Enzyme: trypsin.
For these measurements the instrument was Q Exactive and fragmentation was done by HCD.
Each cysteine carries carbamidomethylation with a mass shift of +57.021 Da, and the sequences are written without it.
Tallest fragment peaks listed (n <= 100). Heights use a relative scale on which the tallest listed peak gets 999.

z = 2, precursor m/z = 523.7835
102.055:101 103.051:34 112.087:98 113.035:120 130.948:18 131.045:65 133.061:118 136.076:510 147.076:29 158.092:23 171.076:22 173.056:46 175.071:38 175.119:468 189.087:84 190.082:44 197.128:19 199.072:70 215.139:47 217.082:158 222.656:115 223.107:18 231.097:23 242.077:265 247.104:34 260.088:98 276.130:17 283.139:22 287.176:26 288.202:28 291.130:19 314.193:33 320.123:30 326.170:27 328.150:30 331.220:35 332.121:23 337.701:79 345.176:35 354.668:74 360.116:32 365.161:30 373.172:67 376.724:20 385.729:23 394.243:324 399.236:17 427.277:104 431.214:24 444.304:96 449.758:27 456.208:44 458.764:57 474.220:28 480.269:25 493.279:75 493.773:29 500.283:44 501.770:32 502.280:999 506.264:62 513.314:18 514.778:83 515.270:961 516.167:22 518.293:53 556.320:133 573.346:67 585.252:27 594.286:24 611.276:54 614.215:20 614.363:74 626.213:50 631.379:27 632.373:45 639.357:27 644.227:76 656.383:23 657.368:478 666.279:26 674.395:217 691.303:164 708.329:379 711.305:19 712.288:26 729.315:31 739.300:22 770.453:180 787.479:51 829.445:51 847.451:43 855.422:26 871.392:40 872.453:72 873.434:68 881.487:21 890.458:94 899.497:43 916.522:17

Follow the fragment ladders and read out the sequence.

The precursor at m/z 523.7835 with charge 2+ has a neutral mass of 1045.552 Da.

y ions: C-terminus first, starting mass water plus a proton (19.018):
y1 175.119: +156.101 = R
y2 331.220: +156.101 = R
y3 444.304: +113.084 = L/I
y4 573.346: +129.042 = E
y5 674.395: +101.049 = T
y6 787.479: +113.084 = L/I
y7 916.522: +129.043 = E
Delta (MH+ - last y): 130.04 = S with the terminal +43.01

b ladder from the N-terminus, baseline proton = 1.007:
b1 131.045: +130.038 = S with the terminal +43.01
b2 260.088: +129.043 = E
b3 373.172: +113.084 = L/I
b4 474.220: +101.048 = T
b 872.453: +398.233 = a gap, not read here
Interval from the last b ion to the full peptide (MH+ less H2O): 156.10 = R

Match = [Carbamyl]-SEITELRR, mass (calc.) = 1045.552 Da. Caveat: nothing in these steps tells L from I.

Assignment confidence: 0.90
Interpreted peaks: y1 +R (175.119), y2 +R (331.220), y3 +L (444.304), y4 +E (573.346), y4²⁺ (287.176), y5 +T (674.395), y5²⁺ (337.701), y6 +I (787.479), y6²⁺ (394.243), y7 +E (916.522), y7²⁺ (458.764), b1 +[Carbamyl]-S (131.045), b2 +E (260.088), b3 +I (373.172), b4 +T (474.220), b7 +ELR (872.453), y1-NH3 (158.092), y2-NH3 (314.193), y3-NH3 (427.277), y4-NH3 (556.320), y5-H2O (656.383), y5-NH3 (657.368), y6-NH3 (770.453), y6-NH3²⁺ (385.729), y7-NH3 (899.497), y7-H2O²⁺ (449.758), b2-H2O (242.077), b4-H2O (456.208), b5-H2O (585.252), b7-NH3 (855.422), a1 (103.051), a3 (345.176), precursor-H2O²⁺ (514.778), precursor-NH3²⁺ (515.270), int(IT-H2O) (197.128), int(IT) (215.139), int(TE) (231.097), int(ELR) (399.236), int(TELR) (500.283), immonium E (102.055), immonium R-NH3 (112.087)